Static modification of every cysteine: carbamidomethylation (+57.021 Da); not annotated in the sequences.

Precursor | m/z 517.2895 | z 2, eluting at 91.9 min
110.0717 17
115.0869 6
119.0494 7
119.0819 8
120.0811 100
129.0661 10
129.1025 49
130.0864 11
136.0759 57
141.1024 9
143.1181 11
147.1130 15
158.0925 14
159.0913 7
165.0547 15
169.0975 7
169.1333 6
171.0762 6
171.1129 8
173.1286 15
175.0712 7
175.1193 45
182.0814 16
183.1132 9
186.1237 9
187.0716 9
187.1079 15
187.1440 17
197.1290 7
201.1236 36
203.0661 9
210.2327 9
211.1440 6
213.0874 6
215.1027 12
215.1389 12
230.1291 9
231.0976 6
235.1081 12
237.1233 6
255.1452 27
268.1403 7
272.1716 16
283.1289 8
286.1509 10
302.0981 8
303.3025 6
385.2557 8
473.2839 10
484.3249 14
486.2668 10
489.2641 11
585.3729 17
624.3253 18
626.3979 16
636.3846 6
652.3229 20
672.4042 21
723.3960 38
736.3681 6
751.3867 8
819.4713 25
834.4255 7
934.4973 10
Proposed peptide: VDFSTVLPR
Probability: 0.99
Modifications: none; Formula: C47H76N12O14; Error: +3.9 ppm; Bond coverage: 8 of 8; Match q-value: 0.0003; Protein: Epithelial cell transforming sequence 2 oncogene-like (Ect2l, A0A140LIP2); Residues: 87-95
Assignments:
110.0717 17 none
115.0869 6 none
119.0494 7 none
119.0819 8 none
120.0811 100 immonium F
129.0661 10 none
129.1025 49 none
130.0864 11 none
136.0759 57 none
141.1024 9 none
143.1181 11 none
147.1130 15 none
158.0925 14 y1-NH3
159.0913 7 none
165.0547 15 none
169.0975 7 none
169.1333 6 none
171.0762 6 none
171.1129 8 none
173.1286 15 none
175.0712 7 none
175.1193 45 y1
182.0814 16 none
183.1132 9 none
186.1237 9 none
187.0716 9 none
187.1079 15 a2
187.1440 17 none
197.1290 7 none
201.1236 36 none
203.0661 9 none
210.2327 9 none
211.1440 6 none
213.0874 6 none
215.1027 12 b2
215.1389 12 none
230.1291 9 none
231.0976 6 none
235.1081 12 none
237.1233 6 none
255.1452 27 y2-NH3
268.1403 7 none
272.1716 16 y2
283.1289 8 none
286.1509 10 none
302.0981 8 none
303.3025 6 none
385.2557 8 y3
473.2839 10 none
484.3249 14 y4
486.2668 10 none
489.2641 11 none
585.3729 17 y5
624.3253 18 none
626.3979 16 none
636.3846 6 none
652.3229 20 none
672.4042 21 y6
723.3960 38 none
736.3681 6 none
751.3867 8 none
819.4713 25 y7
834.4255 7 none
934.4973 10 y8

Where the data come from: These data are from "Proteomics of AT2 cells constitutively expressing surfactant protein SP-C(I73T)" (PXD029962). The sample was obtained from Mus musculus. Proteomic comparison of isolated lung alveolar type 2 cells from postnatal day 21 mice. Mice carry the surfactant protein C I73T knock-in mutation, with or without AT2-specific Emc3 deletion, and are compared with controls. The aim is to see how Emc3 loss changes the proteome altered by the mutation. The peptides result from digestion with trypsin. Spectra were recorded on Q Exactive HF using HCD fragmentation.